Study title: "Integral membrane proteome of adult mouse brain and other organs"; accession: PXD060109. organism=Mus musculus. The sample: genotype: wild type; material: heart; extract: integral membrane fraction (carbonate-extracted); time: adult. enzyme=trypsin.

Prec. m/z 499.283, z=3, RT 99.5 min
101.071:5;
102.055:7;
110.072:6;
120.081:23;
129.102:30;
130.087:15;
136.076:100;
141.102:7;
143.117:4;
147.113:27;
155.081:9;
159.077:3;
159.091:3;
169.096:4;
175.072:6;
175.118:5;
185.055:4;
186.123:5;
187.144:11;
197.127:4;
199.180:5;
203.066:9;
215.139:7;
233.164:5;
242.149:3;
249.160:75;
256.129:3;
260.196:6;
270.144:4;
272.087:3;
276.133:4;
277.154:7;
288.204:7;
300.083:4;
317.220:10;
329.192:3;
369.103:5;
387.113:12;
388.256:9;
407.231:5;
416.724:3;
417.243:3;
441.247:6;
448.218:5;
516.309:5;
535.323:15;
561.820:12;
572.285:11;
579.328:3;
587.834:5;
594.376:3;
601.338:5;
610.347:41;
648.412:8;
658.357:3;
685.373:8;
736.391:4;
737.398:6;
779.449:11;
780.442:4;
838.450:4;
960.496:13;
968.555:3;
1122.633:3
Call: YIPGTK(+57.02)MIFAGIK
Confidence in the match: moderate
Measured neutral mass: 1494.827 Da
Identified fragments: 120.081: immonium F; 129.102: y1-H2O; 130.087: y1-NH3; 136.076: immonium Y; 147.113: y1; 155.081: internal-PG; 159.077: internal-GT; 242.149: internal-AGI; 249.160: a2; 256.129: internal-PGT; 260.196: y2; 276.133: internal-FAG; 277.154: b2; 317.220: y3; 388.256: y4; 407.231: y11+++; 441.247: internal-PGTK(+57.02); 535.323: y5; 561.820: y10++; 572.285: internal-PGTK(+57.02)M; 601.338: y11-H2O++; 610.347: y11++; 648.412: y6; 685.373: internal-PGTK(+57.02)MI; 779.449: y7; 1122.633: y10